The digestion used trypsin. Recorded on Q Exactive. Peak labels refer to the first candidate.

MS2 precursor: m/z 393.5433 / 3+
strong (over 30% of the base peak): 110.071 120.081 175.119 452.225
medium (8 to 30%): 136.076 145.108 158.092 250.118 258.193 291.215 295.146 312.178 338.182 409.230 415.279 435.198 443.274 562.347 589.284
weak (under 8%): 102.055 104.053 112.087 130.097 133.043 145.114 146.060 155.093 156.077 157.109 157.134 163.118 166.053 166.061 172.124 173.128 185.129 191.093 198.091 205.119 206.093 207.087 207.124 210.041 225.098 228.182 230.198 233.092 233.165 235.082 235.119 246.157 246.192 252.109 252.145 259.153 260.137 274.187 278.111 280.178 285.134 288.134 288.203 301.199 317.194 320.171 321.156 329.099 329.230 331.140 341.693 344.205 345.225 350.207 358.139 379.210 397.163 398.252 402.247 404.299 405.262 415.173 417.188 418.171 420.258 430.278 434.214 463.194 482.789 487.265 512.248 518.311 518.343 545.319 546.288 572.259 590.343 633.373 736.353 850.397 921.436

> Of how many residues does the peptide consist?
It has 8 residues.

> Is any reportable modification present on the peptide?
Yes, this peptide carries an iTRAQ 4-plex tag on the N-terminus.

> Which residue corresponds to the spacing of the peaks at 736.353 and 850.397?
Observed difference: 114.044. Matching residue: asparagine (N). Residue mass: 114.043.

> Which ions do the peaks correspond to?
ion	m/z
immonium H	110.071
immonium R-NH3	112.087
immonium F	120.081
immonium Y	136.076
cleaved tag	145.108
y1-H2O	157.109
y1-NH3	158.092
y1	175.119
a1	230.198
internal-HN	252.109
b1	258.193
internal-FH	285.134
y4^2	295.146
y2-H2O	320.171
y2-NH3	321.156
b2	329.230
y2	338.182
internal-HNY	415.173
a3	415.279
y6-NH3^2	417.188
y3-H2O	434.214
y3-NH3	435.198
b3	443.274
y3	452.225
a4	562.347
y4-NH3	572.259
y4	589.284
b4	590.343
y5	736.353
y6	850.397
y7	921.436

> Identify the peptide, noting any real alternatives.
(itraq4)-IANFHNYR (99%)